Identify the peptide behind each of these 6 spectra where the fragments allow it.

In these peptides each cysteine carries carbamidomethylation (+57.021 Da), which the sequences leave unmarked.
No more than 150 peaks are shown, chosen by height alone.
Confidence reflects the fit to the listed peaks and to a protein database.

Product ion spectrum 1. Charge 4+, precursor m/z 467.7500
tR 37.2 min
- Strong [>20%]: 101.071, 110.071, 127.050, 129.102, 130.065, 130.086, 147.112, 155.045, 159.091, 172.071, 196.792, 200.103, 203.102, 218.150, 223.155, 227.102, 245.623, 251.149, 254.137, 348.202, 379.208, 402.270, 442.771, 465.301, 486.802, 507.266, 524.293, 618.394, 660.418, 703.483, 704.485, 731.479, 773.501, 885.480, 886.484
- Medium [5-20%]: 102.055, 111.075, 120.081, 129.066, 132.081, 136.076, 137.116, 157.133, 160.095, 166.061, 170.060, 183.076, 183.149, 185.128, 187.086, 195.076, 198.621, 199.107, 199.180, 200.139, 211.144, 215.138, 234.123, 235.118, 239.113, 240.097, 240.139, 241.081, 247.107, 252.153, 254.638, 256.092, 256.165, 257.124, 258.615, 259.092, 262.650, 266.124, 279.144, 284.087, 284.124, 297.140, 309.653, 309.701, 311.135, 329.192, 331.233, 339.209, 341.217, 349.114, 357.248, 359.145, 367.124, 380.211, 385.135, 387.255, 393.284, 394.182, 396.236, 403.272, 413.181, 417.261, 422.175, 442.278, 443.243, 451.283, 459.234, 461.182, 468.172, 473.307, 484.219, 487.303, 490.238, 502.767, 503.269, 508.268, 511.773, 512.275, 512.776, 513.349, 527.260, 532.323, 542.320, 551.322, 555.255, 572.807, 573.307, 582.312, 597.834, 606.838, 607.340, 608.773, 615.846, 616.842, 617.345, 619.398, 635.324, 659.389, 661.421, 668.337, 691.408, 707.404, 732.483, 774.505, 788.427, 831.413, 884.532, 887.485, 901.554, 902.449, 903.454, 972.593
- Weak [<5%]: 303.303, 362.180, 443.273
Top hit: LHQQQPLHPEWAALAK via the M+1 peak 0.50 / LHQQQ[Deamidated]PLHPEWAALAK 0.35
A deamidated peptide is hard to tell from a heavier isotope of the unmodified one.
Fragment annotation under the best match: immonium Q = 101.071; immonium E = 102.055; immonium H = 110.071; immonium H M+1 = 111.075; y1-H2O = 129.102; y1-NH3 = 130.086; y1 = 147.112; immonium W = 159.091; immonium W M+1 = 160.095; y2-H2O = 200.139; y2 = 218.150; a2 = 223.155; b4-NH3^2 = 245.623; b2 = 251.149; b2 M+1 = 252.153; b4^2 = 254.137; b4^2 M+1 = 254.638; internal-AAL = 256.165; b5-NH3^2 = 309.653; y3 = 331.233; internal-PLH = 348.202; b3-NH3 = 362.180; b3 = 379.208; b3 M+1 = 380.211; internal-HQQ = 394.182; y4 = 402.270; y4 M+1 = 403.272; internal-PEW = 413.181; y8^2 = 443.243; y5 = 473.307; internal-PEWA = 484.219; b4-NH3 = 490.238; y9-H2O^2 = 502.767; y9-H2O^2 M+1 = 503.269; b4 = 507.266; b4 M+1 = 508.268; y9^2 = 511.773; y9^2 M+1 = 512.275; y9^2 M+2 = 512.776; internal-PEWAA = 555.255; y11^2 = 616.842; y11^2 M+1 = 617.345; b5 = 635.324; y6 = 659.389; internal-PEWAAL = 668.337; y7 = 788.427; y8 = 885.480; y8 M+1 = 886.484; y8 M+2 = 887.485

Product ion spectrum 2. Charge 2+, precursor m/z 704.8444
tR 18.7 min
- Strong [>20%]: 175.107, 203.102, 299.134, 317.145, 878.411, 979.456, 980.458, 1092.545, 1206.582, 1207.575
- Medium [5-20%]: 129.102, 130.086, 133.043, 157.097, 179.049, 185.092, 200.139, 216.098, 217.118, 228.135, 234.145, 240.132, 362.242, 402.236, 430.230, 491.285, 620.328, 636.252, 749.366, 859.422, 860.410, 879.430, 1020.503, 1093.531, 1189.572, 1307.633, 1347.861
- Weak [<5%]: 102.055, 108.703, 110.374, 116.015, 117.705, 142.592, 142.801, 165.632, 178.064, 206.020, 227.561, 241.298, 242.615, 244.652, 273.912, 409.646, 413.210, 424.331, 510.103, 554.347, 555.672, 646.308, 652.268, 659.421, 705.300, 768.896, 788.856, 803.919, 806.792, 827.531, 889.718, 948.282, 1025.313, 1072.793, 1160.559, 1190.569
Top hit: TTNLTEEEEKSK 0.99
Elemental formula: C57H97N15O26; Monoisotopic mass: 1407.6729 Da; Backbone bonds with an ion: 10 of 11; Order taken from the database: S11-K12
Fragment annotation: immonium E = 102.055; y1-H2O = 129.102; y1-NH3 = 130.086; a2 = 175.107; b2-H2O = 185.092; internal-NL-CO = 200.139; b2 = 203.102; internal-TN = 216.098; y2-NH3 = 217.118; internal-NL = 228.135; y2 = 234.145; b3-H2O = 299.134; b3 = 317.145; y3 = 362.242; a4 = 402.236; b4 = 430.230; y4 = 491.285; y5 = 620.328; y6 = 749.366; y7-H2O = 860.410; y7 = 878.411; y8 = 979.456; y8 M+1 = 980.458; y9 = 1092.545; y10-NH3 = 1189.572; y10-NH3 M+1 = 1190.569; y10 = 1206.582; y10 M+1 = 1207.575; y11 = 1307.633

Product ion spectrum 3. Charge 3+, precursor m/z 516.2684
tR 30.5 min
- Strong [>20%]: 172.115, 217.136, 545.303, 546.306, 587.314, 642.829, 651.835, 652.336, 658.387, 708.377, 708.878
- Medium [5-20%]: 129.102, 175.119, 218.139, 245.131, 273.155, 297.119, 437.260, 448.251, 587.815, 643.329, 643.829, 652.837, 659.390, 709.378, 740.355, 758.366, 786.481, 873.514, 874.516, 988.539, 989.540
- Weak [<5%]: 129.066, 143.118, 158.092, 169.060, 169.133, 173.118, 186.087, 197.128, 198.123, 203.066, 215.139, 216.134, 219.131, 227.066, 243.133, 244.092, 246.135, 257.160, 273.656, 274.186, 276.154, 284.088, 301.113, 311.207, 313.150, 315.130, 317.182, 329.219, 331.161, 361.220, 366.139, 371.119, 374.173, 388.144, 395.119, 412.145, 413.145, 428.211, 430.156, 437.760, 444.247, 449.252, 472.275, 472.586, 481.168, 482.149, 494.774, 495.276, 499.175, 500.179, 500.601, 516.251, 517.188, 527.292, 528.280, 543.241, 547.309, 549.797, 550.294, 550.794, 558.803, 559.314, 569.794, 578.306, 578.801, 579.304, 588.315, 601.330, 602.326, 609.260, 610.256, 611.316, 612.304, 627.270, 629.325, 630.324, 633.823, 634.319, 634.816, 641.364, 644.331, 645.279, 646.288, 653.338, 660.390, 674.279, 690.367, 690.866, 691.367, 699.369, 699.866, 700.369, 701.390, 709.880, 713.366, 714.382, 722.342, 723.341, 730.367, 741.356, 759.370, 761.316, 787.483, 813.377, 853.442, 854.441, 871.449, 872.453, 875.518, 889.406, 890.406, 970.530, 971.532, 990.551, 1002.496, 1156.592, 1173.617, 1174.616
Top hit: MLEGQDSKLPSSVR 0.99
Elemental formula: C64H111N19O23S; Monoisotopic mass: 1545.7821 Da; Backbone bonds with an ion: 13 of 13; Order taken from the database: none
Fragment annotation: y1-NH3 = 158.092; y1 = 175.119; internal-GQ = 186.087; internal-SK-H2O = 198.123; internal-DS = 203.066; internal-LE-CO = 215.139; internal-SK = 216.134; a2 = 217.136; a2 M+1 = 218.139; internal-LE = 243.133; internal-QD = 244.092; b2 = 245.131; b2 M+1 = 246.135; y2-NH3 = 257.160; y5^2 = 273.155; y5^2 M+1 = 273.656; y2 = 274.186; internal-EGQ-H2O = 297.119; internal-GQD = 301.113; internal-SKL-H2O = 311.207; internal-DSK-H2O = 313.150; internal-EGQ = 315.130; internal-SKL = 329.219; internal-DSK = 331.161; y3 = 361.220; b3 = 374.173; internal-GQDS = 388.144; internal-LEGQ = 428.211; internal-EGQD = 430.156; y8^2 = 437.260; y8^2 M+1 = 437.760; internal-DSKL = 444.247; y4 = 448.251; y4 M+1 = 449.252; y13^3 = 472.586; y9^2 = 494.774; y9^2 M+1 = 495.276; y5-H2O = 527.292; y5-NH3 = 528.280; y5 = 545.303; y5 M+1 = 546.306; y5 M+2 = 547.309; y10-H2O^2 = 549.797; y10-NH3^2 = 550.294; y10-NH3^2 M+1 = 550.794; y10^2 = 558.803; y11-H2O^2 = 578.306; y11-NH3^2 = 578.801; y11-NH3^2 M+1 = 579.304; y11^2 = 587.314; y11^2 M+1 = 587.815; y11^2 M+2 = 588.315; y6-NH3 = 641.364; y12-H2O^2 = 642.829; y12-H2O^2 M+1 = 643.329; y12-H2O^2 M+2 = 643.829; y12-H2O^2 M+3 = 644.331; a6 = 646.288; y12^2 = 651.835; y12^2 M+1 = 652.336; y12^2 M+2 = 652.837; y12^2 M+3 = 653.338; y6 = 658.387; y6 M+1 = 659.390; y6 M+2 = 660.390; b6 = 674.279; y13-H2O^2 = 699.369; y13-NH3^2 = 699.866; y13-NH3^2 M+1 = 700.369; y13^2 = 708.377; y13^2 M+1 = 708.878; y13^2 M+2 = 709.378; y13^2 M+3 = 709.880; b7 = 761.316; y7 = 786.481; y7 M+1 = 787.483; y8 = 873.514; y8 M+1 = 874.516; y8 M+2 = 875.518; b8 = 889.406; b8 M+1 = 890.406; y9-H2O = 970.530; y9-H2O M+1 = 971.532; y9 = 988.539; y9 M+1 = 989.540; y9 M+2 = 990.551; b9 = 1002.496; y11-NH3 = 1156.592; y11 = 1173.617; y11 M+1 = 1174.616

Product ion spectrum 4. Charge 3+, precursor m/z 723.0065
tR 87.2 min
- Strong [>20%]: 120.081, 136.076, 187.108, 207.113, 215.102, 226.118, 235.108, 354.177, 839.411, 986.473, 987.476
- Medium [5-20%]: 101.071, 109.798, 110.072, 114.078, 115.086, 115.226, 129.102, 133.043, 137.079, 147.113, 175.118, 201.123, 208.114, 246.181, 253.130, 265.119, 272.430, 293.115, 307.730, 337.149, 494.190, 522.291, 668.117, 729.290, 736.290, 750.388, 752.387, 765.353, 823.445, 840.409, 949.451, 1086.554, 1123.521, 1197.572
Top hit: AYYENSPQQVFSTEFEVK via the M+1 peak 0.90
Elemental formula: C99H140N22O33; Monoisotopic mass: 2164.9953 Da; Backbone bonds with an ion: 7 of 17; Order taken from the database: A1-Y2, Y3-V10, T13-E14, F15-E16
Fragment annotation: immonium Q = 101.071; immonium F = 120.081; y1-H2O = 129.102; immonium Y = 136.076; immonium Y M+1 = 137.079; y1 = 147.113; a2 = 207.113; a2 M+1 = 208.114; internal-PQ = 226.118; b2 = 235.108; y2 = 246.181; internal-YE-CO = 265.119; internal-YE = 293.115; internal-PQQ = 354.177; internal-YENS = 494.190; y4 = 522.291; y6 = 752.387; y7 = 839.411; y7 M+1 = 840.409; y8 = 986.473; y8 M+1 = 987.476

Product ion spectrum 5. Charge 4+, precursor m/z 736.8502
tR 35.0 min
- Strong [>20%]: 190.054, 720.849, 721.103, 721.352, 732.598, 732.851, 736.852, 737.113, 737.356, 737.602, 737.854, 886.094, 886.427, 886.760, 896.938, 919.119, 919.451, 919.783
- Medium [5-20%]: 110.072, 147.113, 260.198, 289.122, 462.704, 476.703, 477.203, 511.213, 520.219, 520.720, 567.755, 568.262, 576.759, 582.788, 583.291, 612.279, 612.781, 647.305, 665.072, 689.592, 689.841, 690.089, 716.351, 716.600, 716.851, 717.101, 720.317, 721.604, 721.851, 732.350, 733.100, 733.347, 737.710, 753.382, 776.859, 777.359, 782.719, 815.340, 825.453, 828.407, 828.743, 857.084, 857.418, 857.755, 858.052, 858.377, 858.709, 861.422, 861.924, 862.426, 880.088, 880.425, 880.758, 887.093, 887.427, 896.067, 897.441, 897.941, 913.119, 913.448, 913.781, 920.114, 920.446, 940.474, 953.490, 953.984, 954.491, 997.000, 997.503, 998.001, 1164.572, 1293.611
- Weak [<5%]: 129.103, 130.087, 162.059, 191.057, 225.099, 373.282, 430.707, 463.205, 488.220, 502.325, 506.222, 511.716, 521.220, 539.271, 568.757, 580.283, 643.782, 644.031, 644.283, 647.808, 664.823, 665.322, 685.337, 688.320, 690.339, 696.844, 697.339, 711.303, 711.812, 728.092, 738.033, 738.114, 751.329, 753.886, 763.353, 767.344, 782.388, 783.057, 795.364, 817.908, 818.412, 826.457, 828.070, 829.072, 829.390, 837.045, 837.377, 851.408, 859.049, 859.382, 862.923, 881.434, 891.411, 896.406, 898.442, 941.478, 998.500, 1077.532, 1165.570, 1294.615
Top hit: [Acetyl]-M[Oxidation]VSSHSAGHSLASELVESHDGHEEIIK 0.99
Elemental formula: C123H194N36O46S; Monoisotopic mass: 2943.3669 Da; Backbone bonds with an ion: 22 of 26; Order taken from the database: S6-G8, G21-E23
Fragment annotation: immonium H = 110.072; y1-H2O = 129.103; y1-NH3 = 130.087; y1 = 147.113; a1 = 162.059; b1 = 190.054; b1 M+1 = 191.057; internal-SH = 225.099; y2 = 260.198; b2 = 289.122; y3 = 373.282; b9^2 = 476.703; b9^2 M+1 = 477.203; y4 = 502.325; b10-H2O^2 = 511.213; b10-H2O^2 M+1 = 511.716; b10^2 = 520.219; b10^2 M+1 = 520.720; b10^2 M+2 = 521.220; y9^2 = 539.271; b11-H2O^2 = 567.755; b11-H2O^2 M+1 = 568.262; b11^2 = 576.759; y10^2 = 582.788; y10^2 M+1 = 583.291; b12^2 = 612.279; b12^2 M+1 = 612.781; y11^2 = 647.305; y11^2 M+1 = 647.808; y25^4 = 664.823; y25^4 M+1 = 665.072; y25^4 M+2 = 665.322; y26^4 = 689.592; y26^4 M+1 = 689.841; y26^4 M+2 = 690.089; y26^4 M+3 = 690.339; y12^2 = 696.844; b14^2 = 720.317; precursor-CH4SO^4 = 720.849; precursor-CH4SO^4 M+1 = 721.103; precursor-CH4SO^4 M+2 = 721.352; precursor-CH4SO^4 M+3 = 721.604; precursor-H2O^4 = 732.350; precursor-NH3^4 = 732.598; precursor-NH3^4 M+1 = 732.851; precursor-NH3^4 M+2 = 733.100; precursor-NH3^4 M+3 = 733.347; precursor^4 = 736.852; y13^2 = 753.382; y13^2 M+1 = 753.886; b15^2 = 776.859; b15^2 M+1 = 777.359; y22^3 = 782.388; y22^3 M+1 = 782.719; y22^3 M+2 = 783.057; b8 = 815.340; y14^2 = 817.908; y14^2 M+1 = 818.412; y7 = 825.453; y7 M+1 = 826.457; y23^3 = 828.070; y23^3 M+1 = 828.407; y23^3 M+2 = 828.743; y23^3 M+3 = 829.072; y24^3 = 857.084; y24^3 M+1 = 857.418; y24^3 M+2 = 857.755; y15^2 = 861.422; y15^2 M+1 = 861.924; y15^2 M+2 = 862.426; y15^2 M+3 = 862.923; y25^3 = 886.094; y25^3 M+1 = 886.427; y25^3 M+2 = 886.760; y25^3 M+3 = 887.093; y16^2 = 896.938; y16^2 M+1 = 897.441; y16^2 M+2 = 897.941; y16^2 M+3 = 898.442; y26^3 = 919.119; y26^3 M+1 = 919.451; y26^3 M+2 = 919.783; y26^3 M+3 = 920.114; y8 = 940.474; y8 M+1 = 941.478; y17^2 = 953.490; y17^2 M+1 = 953.984; y17^2 M+2 = 954.491; y18^2 = 997.000; y18^2 M+1 = 997.503; y18^2 M+2 = 998.001; y18^2 M+3 = 998.500; y9 = 1077.532; y10 = 1164.572; y10 M+1 = 1165.570; y11 = 1293.611; y11 M+1 = 1294.615

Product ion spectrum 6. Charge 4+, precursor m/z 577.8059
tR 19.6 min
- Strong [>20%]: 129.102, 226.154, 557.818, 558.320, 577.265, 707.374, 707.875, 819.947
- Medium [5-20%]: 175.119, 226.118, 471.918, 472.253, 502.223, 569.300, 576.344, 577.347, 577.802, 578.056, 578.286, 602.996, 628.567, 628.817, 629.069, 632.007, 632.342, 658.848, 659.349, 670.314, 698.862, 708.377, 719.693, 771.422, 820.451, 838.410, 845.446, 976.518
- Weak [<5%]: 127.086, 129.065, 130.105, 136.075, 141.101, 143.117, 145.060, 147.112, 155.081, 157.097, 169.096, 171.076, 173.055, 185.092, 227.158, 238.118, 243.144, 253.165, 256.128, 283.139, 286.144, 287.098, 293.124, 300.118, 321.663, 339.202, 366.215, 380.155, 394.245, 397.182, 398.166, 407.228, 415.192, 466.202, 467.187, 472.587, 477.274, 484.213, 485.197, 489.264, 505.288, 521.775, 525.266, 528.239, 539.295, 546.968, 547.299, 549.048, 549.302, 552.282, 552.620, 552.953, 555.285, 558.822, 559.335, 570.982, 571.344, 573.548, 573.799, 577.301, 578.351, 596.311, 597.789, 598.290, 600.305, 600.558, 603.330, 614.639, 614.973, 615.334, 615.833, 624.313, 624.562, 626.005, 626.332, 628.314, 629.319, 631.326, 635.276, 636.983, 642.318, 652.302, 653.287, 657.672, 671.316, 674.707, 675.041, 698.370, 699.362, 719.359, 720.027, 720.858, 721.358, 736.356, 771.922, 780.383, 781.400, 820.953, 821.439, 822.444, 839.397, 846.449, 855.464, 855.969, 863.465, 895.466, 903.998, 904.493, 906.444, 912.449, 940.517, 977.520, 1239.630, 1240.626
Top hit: DGNKSPAPKPSDLRPGDVSSKR 0.99
Elemental formula: C96H162N32O34; Monoisotopic mass: 2307.1931 Da; Backbone bonds with an ion: 15 of 21; Order taken from the database: L13-R14, P15-V18, S19-K21
Fragment annotation: internal-PG-CO = 127.086; internal-PA-CO = 141.101; a2 = 145.060; internal-PG = 155.081; internal-SP-CO = 157.097; internal-PA = 169.096; b2 = 173.055; y1 = 175.119; internal-SP = 185.092; internal-PK = 226.154; internal-PK M+1 = 227.158; internal-SPA-H2O = 238.118; internal-NK = 243.144; internal-SPA = 256.128; b3 = 287.098; internal-PSD = 300.118; internal-PAPK = 394.245; b4-H2O = 397.182; b4-NH3 = 398.166; b4 = 415.192; y13^3 = 471.918; internal-SDLR = 472.253; y4 = 477.274; b5-H2O = 484.213; b5-NH3 = 485.197; b5 = 502.223; internal-PKPSD = 525.266; y15^3 = 546.968; y15^3 M+1 = 547.299; y21^4 = 549.048; y10-NH3^2 = 549.302; y10^2 = 557.818; y10^2 M+1 = 558.320; y10^2 M+2 = 558.822; internal-PSDLR = 569.300; precursor-NH3^4 = 573.548; precursor-NH3^4 M+1 = 573.799; precursor^4 = 577.802; precursor^4 M+1 = 578.056; b12^2 = 597.789; b12^2 M+1 = 598.290; y17^3 = 602.996; y17^3 M+1 = 603.330; y11^2 = 615.334; y11^2 M+1 = 615.833; y18^3 = 632.007; y18^3 M+1 = 632.342; a7 = 642.318; b7-H2O = 652.302; b7-NH3 = 653.287; y12^2 = 658.848; y12^2 M+1 = 659.349; b7 = 670.314; b7 M+1 = 671.316; y19^3 = 674.707; y19^3 M+1 = 675.041; y13-H2O^2 = 698.370; y13-NH3^2 = 698.862; y13-NH3^2 M+1 = 699.362; y13^2 = 707.374; y13^2 M+1 = 707.875; y13^2 M+2 = 708.377; y14^2 = 771.422; y14^2 M+1 = 771.922; y15^2 = 819.947; y15^2 M+1 = 820.451; y15^2 M+2 = 820.953; y8 = 845.446; y8 M+1 = 846.449; y16^2 = 855.464; y16^2 M+1 = 855.969; b9 = 895.466; y17^2 = 903.998; y17^2 M+1 = 904.493

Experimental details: Source species: Homo sapiens. Fragmentation was carried out by HCD.